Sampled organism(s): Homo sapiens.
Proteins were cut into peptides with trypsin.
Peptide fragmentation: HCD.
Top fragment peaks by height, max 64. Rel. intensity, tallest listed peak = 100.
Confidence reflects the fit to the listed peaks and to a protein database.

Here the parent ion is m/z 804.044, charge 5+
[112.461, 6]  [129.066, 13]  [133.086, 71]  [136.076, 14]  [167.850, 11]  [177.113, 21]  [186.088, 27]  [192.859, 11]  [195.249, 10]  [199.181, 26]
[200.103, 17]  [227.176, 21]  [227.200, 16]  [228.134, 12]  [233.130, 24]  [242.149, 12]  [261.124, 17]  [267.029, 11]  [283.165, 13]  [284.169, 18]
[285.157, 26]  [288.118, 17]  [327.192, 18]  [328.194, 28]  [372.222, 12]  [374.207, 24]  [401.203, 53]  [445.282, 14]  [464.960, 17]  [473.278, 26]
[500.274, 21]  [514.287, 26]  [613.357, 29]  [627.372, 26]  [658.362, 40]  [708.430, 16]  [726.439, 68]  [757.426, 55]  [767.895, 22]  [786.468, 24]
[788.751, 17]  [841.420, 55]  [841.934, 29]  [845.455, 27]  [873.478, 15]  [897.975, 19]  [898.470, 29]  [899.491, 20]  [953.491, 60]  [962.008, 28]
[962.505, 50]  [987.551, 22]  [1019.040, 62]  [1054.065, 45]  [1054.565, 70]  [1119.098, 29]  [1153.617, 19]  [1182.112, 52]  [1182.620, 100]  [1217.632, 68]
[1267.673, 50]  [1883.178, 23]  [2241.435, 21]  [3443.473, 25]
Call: ILTDALVPYLVGQVVAGAQALQLFESHAGHLGPQLFNK isolated at M+1
Match probability: 0.70
Also possible: ILTDALVPYLVGQVVAGAQALQ[Deamidated]LFESHAGHLGPQLFNK (0.15)
The 1 Da shift has two readings: isotope or deamidation.
From protein: Uroporphyrinogen decarboxylase (UROD, P06132) | Protein positions: 194-231 | Neutral mass: 4015.184 Da (M+1 peak)
Fragment annotation (top candidate): Y immonium at 136.076, a(2) at 199.181, int AGA at 200.103, b(2) at 227.176, int VAG at 228.134, int VGQ at 285.157, int TDA at 288.118, int PYL at 374.207, int LTDA at 401.203, int LVPY at 473.278, b(5) at 514.287, b(6) at 627.372, int PYLVGQ at 658.362, b(7)-H2O at 708.430, b(7) at 726.439, y(14) 2+ at 767.895, y(15) 2+ at 841.420, y(16) 2+ at 897.975, y(16) 2+ isotope at 898.470, y(8)-NH3 at 899.491, y(17)-NH3 2+ at 953.491, y(17) 2+ at 962.008, y(17) 2+ isotope at 962.505, y(19) 2+ at 1054.065, y(19) 2+ isotope at 1054.565, y(21) 2+ at 1153.617, y(22) 2+ at 1182.112, y(22) 2+ isotope at 1182.620, y(23) 2+ at 1217.632